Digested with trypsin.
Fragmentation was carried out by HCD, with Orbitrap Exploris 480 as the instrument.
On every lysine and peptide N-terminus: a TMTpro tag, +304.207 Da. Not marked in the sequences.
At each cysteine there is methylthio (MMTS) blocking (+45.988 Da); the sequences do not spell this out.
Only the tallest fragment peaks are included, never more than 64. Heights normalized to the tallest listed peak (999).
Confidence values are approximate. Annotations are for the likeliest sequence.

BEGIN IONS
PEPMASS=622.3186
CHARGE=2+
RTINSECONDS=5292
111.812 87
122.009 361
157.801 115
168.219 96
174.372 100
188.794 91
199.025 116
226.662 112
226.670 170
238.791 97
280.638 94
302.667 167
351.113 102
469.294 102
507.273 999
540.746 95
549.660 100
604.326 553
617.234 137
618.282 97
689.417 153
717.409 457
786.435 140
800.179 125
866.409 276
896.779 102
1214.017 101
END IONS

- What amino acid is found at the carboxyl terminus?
  F (phenylalanine).

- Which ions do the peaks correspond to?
  507.273 → b2+
604.326 → b3+
717.409 → b4+
866.409 → b5+
689.417 → a4+

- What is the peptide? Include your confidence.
  SDPLCVLF
Confidence in the match: fairly confident
Close rivals: nothing close

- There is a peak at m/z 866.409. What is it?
  The signal at m/z 866.409 corresponds to b5+, namely the first 5 residues (SDPLC), charge 1+.

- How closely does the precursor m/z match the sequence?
  With a calculated m/z of 622.3229, the error comes to -7.0 ppm.

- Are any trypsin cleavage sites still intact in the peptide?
  Missed cleavages: none.

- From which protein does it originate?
  Copine-3 (CPNE3, O75131), residues 27 to 34.